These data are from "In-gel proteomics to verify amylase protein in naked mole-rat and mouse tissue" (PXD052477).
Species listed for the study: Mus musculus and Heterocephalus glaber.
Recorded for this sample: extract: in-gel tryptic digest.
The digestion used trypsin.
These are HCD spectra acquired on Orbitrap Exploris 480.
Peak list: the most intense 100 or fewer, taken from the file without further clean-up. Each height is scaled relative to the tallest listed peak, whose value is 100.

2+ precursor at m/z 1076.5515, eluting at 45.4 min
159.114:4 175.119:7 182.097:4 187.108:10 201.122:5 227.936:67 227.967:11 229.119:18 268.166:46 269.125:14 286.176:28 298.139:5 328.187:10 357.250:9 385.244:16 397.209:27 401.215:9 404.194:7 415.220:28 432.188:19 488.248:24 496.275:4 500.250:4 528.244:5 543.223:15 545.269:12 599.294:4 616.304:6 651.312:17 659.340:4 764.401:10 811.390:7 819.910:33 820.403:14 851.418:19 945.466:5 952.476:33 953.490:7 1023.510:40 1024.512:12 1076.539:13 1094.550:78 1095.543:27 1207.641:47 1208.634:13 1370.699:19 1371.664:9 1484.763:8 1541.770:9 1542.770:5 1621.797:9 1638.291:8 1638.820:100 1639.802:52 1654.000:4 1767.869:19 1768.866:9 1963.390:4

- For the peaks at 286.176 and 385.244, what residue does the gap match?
  Here the gap is 99.068, a match for valine (V) with its residue mass of 99.068.

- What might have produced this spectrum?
  VSVVEPGNYIAATSLYSPER 99%

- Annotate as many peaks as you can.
  y1 at 175.119, y3 at 401.215, y4 at 488.248, y5 at 651.312, y6 at 764.401, y7 at 851.418, y8 at 952.476, y9 at 1023.510, y10 at 1094.550, y11 at 1207.641, y12 at 1370.699, y13 at 1484.763, y14 at 1541.770, y15 at 1638.820, y15++ at 819.910, y16 at 1767.869, b2 at 187.108, b3 at 286.176, b4 at 385.244, b9 at 945.466, y15-NH3 at 1621.797, y15-NH3++ at 811.390, b3-H2O at 268.166, b5-H2O at 496.275, b14-NH3 at 1371.664, a2 at 159.114, a4 at 357.250, SL internal at 201.122, VE internal at 229.119, PGN internal at 269.125, VVE internal at 328.187, SVVE internal at 415.220, PGNY internal at 432.188, PGNYI internal at 545.269, y9 isotope at 1024.512, y11 isotope at 1208.634, y14 isotope at 1542.770, y16 isotope at 1768.866

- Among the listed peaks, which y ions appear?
  y1, y3, y4, y5, y6, y7, y8, y9, y10, y11, y12, y13, y14, y15 and y16.

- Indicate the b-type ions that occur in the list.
  b2, b3, b4 and b9.